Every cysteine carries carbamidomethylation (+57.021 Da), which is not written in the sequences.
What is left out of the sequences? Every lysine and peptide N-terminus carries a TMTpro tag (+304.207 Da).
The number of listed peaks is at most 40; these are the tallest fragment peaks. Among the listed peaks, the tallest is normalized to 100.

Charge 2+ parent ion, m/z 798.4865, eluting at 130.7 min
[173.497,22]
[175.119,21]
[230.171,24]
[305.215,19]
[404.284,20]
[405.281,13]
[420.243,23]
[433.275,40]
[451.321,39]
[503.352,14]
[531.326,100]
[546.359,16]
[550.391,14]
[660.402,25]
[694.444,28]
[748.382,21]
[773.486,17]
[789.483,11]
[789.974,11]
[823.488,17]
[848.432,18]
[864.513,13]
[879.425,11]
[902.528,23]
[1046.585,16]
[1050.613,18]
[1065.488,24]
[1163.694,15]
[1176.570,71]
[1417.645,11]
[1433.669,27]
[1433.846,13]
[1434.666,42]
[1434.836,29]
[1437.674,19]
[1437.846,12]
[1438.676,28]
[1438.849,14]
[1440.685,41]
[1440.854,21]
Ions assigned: 305.215 -> intact tag, 405.281 -> a1, 433.275 -> b1, 451.321 -> y1, 546.359 -> b2, 550.391 -> y2, 660.402 -> b3, 694.444 -> y4, 773.486 -> b4, 789.483 -> p-18(2+), 789.974 -> p-17(2+), 823.488 -> y5, 902.528 -> b5, 1046.585 -> b7, 1050.613 -> y7, 1163.694 -> y8
Best candidate: QINLEGSVK
ID confidence: 99%
Molecular formula: C58[13C]14H124N14[15N]4O21
Precursor mass error: +2.8 ppm
Bonds covered: 7 of 8
Precursor neutral mass: 1594.958 Da
Stretches of unproven order: G6-S7
Likely also present: DAQEMADSLGVR (2+), giving 175.119 -> y1, 531.326 -> y5, 748.382 -> b4, 848.432 -> y8, 879.425 -> b5, 1065.488 -> b7, 1176.570 -> y11

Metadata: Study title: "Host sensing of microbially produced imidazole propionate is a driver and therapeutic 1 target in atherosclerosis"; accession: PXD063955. Origin (species): Mus musculus. Protease: trypsin. Acquisition: HCD on Orbitrap Fusion.